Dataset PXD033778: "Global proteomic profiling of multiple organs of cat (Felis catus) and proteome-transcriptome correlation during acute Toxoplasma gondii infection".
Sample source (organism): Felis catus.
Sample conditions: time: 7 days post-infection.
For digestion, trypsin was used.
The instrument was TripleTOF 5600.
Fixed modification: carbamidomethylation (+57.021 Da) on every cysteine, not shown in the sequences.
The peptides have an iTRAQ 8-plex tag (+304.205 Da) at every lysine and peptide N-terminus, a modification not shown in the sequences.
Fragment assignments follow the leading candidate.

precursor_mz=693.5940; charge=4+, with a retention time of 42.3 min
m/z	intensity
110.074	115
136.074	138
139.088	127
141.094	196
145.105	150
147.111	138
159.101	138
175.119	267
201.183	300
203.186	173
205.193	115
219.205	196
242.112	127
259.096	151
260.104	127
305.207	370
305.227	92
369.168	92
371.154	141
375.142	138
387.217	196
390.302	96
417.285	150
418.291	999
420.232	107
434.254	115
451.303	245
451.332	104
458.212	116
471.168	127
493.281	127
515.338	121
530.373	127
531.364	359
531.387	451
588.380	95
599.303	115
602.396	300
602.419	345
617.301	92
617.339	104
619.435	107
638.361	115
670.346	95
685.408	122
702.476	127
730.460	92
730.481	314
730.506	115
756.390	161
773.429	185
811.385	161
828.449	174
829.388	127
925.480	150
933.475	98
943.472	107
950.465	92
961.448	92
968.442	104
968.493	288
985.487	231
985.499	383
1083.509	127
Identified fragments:
136.074	imm Y
175.119	y1
387.217	y6²⁺
390.302	a1
418.291	b1
515.338	y4
531.387	b2
602.419	b3
730.481	b4
756.390	y6-NH3
773.429	y6
968.493	y8-NH3
985.499	y8
1083.509	y9-NH3
Best candidate: ILAQMTGTEYMQDPDEEALRR [probable, 90%]
Mods: only the fixed ones | Chemical formula: C110[13C]7H191N32[15N]O40S2 | Theoretical neutral mass: 2770.3573 Da | Backbone bonds with an ion: 8 of 20 | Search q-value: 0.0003 | Source protein: LIM domain binding 3 (LDB3, A0ABI7WLY9) | Species: Felis catus | Measured neutral mass: 2770.347 Da | Residues whose order the peaks leave open: M5-D13, P14-D15, A18-R20